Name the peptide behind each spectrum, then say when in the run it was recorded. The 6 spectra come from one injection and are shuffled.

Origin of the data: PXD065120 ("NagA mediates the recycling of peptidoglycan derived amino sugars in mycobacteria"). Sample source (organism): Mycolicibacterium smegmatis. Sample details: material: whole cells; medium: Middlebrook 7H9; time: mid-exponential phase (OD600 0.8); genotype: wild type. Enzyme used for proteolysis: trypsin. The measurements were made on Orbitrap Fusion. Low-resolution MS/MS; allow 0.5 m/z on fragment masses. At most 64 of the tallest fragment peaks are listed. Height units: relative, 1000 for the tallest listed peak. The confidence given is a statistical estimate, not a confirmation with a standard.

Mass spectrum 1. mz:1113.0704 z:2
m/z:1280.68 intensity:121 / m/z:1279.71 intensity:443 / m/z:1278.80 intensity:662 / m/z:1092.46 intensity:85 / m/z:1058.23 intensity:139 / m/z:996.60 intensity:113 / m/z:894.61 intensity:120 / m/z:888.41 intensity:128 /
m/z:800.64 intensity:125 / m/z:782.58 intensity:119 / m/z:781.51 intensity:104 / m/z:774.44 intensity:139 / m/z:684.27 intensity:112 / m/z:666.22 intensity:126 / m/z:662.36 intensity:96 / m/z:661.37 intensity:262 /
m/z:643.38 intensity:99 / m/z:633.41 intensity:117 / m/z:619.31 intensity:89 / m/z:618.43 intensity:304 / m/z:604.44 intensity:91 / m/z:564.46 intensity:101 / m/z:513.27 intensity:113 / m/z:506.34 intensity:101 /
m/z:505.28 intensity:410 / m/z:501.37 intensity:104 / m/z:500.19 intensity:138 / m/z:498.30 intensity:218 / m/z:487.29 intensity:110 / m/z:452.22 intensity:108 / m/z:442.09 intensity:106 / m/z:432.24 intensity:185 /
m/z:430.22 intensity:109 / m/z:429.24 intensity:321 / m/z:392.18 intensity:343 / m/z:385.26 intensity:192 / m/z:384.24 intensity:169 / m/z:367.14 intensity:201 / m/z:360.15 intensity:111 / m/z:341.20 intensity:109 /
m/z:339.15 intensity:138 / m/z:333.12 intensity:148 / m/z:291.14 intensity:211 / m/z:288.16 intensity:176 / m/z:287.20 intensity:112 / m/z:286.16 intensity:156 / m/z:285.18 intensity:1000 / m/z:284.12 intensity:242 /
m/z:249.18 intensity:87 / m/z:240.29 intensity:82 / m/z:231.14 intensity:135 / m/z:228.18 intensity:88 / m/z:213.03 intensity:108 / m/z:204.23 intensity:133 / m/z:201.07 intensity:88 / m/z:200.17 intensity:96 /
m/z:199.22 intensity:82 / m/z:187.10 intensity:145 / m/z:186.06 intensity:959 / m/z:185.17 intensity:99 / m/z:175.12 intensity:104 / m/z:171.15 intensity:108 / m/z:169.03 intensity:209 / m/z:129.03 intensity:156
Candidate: GQVVFTEGEPGETLYIITSGK (confidence 99%)
Peak identities:
- y1-H2O, 129.03
- b2-NH3, 169.03
- b2, 186.06
- y2, 204.23
- b3, 285.18
- y3, 291.14
- b4-NH3, 367.14
- b4, 384.24
- y4, 392.18
- y5-H2O, 487.29
- y5, 505.28
- y5 iso1, 506.34
- b5-H2O, 513.27
- y6, 618.43
- y6 iso1, 619.31
- y7, 781.51
- y8, 894.61
- y12, 1278.80
- y12 iso1, 1279.71
Retention time: 97.1 min

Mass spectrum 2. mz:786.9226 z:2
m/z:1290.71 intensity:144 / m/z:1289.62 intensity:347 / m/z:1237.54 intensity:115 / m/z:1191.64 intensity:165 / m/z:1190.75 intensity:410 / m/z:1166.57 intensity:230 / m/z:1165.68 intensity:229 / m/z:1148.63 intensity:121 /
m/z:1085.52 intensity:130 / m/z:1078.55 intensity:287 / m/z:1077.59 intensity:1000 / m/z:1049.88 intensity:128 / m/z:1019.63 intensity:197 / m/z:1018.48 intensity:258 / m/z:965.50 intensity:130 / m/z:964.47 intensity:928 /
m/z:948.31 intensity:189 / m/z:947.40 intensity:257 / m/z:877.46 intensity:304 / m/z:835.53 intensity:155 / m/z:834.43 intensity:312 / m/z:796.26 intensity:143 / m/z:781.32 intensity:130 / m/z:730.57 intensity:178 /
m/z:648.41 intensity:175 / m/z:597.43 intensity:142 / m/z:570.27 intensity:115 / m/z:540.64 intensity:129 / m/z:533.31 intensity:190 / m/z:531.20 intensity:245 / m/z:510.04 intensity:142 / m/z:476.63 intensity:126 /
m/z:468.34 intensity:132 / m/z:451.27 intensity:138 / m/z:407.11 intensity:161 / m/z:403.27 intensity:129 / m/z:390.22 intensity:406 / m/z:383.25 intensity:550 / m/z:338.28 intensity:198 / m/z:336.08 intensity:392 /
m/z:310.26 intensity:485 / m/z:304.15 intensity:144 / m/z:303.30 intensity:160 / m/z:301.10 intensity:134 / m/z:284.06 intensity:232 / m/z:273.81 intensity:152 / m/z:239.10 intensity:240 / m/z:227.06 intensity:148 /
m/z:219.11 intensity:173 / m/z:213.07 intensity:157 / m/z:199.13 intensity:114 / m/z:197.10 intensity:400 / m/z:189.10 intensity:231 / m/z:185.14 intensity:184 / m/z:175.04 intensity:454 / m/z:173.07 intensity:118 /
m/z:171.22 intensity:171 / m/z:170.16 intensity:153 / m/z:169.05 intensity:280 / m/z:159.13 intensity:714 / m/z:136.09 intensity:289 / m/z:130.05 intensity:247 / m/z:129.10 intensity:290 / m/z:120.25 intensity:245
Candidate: WPVIISGTITDASGR (confidence 99%)
Peak identities:
- y1, 175.04
- b2, 284.06
- b3, 383.25
- y4, 390.22
- a4, 468.34
- y9, 877.46
- y10-NH3, 947.40
- y10-NH3 iso1, 948.31
- y10, 964.47
- y10 iso1, 965.50
- y11, 1077.59
- y11 iso1, 1078.55
- b11-H2O, 1165.68
- y12, 1190.75
- y12 iso1, 1191.64
- y13, 1289.62
- y13 iso1, 1290.71
Retention time: 85.9 min

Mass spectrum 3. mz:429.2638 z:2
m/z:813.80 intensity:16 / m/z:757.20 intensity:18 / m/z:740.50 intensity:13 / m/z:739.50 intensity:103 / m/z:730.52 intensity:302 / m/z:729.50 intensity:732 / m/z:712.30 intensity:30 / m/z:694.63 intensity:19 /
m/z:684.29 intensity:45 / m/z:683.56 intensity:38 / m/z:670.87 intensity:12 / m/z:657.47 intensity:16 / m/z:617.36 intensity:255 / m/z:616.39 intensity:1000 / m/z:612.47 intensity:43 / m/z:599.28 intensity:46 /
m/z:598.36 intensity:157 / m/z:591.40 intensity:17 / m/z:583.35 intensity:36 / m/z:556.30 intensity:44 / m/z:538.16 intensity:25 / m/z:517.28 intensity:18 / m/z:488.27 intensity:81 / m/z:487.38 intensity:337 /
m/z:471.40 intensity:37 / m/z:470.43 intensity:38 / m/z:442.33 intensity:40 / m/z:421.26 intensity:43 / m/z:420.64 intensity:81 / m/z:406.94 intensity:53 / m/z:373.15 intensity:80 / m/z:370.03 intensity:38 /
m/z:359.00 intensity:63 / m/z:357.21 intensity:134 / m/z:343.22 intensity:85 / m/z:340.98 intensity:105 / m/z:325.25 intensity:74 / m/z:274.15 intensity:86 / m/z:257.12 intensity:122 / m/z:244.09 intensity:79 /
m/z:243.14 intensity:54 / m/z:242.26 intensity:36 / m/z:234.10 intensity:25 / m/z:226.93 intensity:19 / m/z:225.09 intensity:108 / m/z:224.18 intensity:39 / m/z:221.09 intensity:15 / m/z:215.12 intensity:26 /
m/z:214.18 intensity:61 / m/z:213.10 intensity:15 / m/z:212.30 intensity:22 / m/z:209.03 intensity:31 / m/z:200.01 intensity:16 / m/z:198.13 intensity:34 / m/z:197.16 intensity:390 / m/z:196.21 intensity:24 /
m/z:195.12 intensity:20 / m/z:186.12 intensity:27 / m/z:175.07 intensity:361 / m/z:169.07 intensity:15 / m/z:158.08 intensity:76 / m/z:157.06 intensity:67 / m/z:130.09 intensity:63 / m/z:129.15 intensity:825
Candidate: KIENVVR (confidence 99%)
Peak identities:
- y1-H2O, 157.06
- y1-NH3, 158.08
- y1, 175.07
- a2, 214.18
- b2-H2O, 224.18
- b2-NH3, 225.09
- b2, 242.26
- y2-NH3, 257.12
- y2, 274.15
- a3, 343.22
- y3, 373.15
- y4, 487.38
- y4 iso1, 488.27
- a5, 556.30
- y5-H2O, 598.36
- y5, 616.39
- y5 iso1, 617.36
- b6, 683.56
- y6, 729.50
- y6 iso1, 730.52
Retention time: 21.4 min

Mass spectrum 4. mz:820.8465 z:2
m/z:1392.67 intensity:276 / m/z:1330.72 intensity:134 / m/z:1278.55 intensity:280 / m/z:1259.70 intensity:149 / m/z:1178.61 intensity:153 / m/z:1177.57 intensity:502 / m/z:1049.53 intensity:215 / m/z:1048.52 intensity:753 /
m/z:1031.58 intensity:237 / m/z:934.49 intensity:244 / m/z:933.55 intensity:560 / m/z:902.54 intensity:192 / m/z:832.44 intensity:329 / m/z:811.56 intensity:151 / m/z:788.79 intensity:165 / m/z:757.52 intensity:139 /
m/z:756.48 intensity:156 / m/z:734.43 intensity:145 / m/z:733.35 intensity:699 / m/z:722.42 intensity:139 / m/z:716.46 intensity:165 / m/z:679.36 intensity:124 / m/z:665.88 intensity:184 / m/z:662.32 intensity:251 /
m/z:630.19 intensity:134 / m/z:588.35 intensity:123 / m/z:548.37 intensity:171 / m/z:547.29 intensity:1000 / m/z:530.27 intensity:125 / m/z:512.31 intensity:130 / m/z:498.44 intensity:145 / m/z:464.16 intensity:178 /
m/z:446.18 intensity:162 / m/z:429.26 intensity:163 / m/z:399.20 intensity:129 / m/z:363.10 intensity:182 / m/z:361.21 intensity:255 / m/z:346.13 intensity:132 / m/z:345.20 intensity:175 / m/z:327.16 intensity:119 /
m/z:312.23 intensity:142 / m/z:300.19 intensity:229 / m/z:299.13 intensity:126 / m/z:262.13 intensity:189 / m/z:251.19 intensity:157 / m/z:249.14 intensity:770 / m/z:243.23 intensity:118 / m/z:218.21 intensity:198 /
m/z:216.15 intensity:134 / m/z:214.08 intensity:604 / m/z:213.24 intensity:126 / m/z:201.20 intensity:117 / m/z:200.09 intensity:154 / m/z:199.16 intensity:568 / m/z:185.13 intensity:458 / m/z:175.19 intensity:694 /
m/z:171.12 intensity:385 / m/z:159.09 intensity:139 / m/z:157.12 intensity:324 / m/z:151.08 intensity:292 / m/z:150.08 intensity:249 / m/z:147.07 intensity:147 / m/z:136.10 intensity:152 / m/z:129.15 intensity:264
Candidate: TM(+15.99)NTEDTVADWADR (confidence 99%)
Peak identities:
- y1-H2O, 157.12
- imm W, 159.09
- y1, 175.19
- b2, 249.14
- b3-H2O, 345.20
- y3, 361.21
- b3, 363.10
- b4-H2O, 446.18
- b4, 464.16
- y4-NH3, 530.27
- y4, 547.29
- y4 iso1, 548.37
- y5, 662.32
- y6, 733.35
- y6 iso1, 734.43
- y7, 832.44
- y8, 933.55
- y8 iso1, 934.49
- y9, 1048.52
- y9 iso1, 1049.53
- y10, 1177.57
- y10 iso1, 1178.61
- y11, 1278.55
- y12, 1392.67
Retention time: 50.4 min

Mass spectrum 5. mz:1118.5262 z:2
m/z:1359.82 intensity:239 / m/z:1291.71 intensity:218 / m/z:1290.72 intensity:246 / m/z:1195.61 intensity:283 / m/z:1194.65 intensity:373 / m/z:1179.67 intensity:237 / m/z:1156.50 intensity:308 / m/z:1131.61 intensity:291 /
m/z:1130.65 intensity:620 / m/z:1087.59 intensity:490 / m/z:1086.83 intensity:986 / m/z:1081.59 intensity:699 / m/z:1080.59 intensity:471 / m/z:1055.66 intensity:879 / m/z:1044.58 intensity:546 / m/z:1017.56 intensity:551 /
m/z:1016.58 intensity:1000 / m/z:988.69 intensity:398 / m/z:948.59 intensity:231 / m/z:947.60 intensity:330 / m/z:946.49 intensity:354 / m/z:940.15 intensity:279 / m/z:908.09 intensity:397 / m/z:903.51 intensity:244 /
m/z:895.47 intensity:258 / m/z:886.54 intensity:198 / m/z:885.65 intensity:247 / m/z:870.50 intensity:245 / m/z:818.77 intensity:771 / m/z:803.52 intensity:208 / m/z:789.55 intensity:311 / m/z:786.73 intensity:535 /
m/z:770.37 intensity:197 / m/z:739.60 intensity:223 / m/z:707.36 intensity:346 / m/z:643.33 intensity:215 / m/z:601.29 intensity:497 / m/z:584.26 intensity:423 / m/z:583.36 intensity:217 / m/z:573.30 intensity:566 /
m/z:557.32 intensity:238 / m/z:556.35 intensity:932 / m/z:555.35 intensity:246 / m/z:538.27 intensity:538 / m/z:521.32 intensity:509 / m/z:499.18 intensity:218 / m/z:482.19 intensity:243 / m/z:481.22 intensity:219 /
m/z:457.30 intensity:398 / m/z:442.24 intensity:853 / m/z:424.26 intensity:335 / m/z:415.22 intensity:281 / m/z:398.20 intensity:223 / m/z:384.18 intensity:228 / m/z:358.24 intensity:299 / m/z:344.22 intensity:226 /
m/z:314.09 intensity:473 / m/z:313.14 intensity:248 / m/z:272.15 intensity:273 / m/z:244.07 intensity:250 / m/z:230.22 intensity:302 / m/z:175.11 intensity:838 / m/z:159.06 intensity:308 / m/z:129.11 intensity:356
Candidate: GNADGWPDTKNPLYADAM(+15.99)KR (confidence 99%)
Peak identities:
- imm W, 159.06
- y1, 175.11
- b4, 358.24
- b5-NH3, 398.20
- b5, 415.22
- y4, 521.32
- a6, 573.30
- b6-H2O, 583.36
- b6-NH3, 584.26
- b6, 601.29
- y6, 707.36
- y13²⁺, 770.37
- y14²⁺, 818.77
- y7, 870.50
- y16²⁺, 940.15
- y9, 1080.59
- b11, 1156.50
- y10, 1194.65
- y10 iso1, 1195.61
Retention time: 42.7 min

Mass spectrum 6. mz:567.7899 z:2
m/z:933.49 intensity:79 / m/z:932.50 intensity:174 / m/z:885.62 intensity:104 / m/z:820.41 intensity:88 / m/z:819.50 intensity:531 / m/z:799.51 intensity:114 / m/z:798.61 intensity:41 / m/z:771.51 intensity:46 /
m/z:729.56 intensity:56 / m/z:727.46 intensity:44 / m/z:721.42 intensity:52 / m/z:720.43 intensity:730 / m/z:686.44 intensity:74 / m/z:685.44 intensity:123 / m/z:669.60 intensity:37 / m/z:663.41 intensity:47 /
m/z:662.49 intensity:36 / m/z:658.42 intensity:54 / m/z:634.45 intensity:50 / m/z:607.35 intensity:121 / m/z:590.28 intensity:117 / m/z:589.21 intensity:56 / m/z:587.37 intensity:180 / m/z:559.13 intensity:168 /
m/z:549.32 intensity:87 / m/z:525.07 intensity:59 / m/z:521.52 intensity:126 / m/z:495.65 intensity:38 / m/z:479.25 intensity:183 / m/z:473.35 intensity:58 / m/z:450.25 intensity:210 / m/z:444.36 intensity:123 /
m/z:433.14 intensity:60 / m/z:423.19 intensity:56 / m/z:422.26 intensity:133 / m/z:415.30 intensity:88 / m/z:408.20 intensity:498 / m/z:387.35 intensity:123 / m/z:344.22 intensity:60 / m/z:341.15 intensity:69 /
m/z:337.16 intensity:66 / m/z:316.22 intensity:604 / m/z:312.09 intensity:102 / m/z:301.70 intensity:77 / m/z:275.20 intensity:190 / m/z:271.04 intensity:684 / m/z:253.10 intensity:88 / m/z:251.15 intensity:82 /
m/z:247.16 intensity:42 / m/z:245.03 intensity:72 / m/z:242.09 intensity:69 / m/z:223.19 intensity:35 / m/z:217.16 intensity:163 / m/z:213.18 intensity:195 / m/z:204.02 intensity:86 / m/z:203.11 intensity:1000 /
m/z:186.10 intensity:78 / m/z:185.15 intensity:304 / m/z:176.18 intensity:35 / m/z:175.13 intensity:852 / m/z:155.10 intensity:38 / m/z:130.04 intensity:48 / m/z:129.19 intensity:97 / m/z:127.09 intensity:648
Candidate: AMLVLQAHHD (confidence 99%)
Peak identities:
- a2, 175.13
- b2-H2O, 185.15
- b2, 203.11
- y2-H2O, 253.10
- y2, 271.04
- b3, 316.22
- a4, 387.35
- y3, 408.20
- b4, 415.30
- y4, 479.25
- p-H2O²⁺, 559.13
- y5-H2O, 589.21
- y5-NH3, 590.28
- y5, 607.35
- y6, 720.43
- y6 iso1, 721.42
- b7, 727.46
- y7, 819.50
- y7 iso1, 820.41
- y8, 932.50
- y8 iso1, 933.49
Retention time: 32.5 min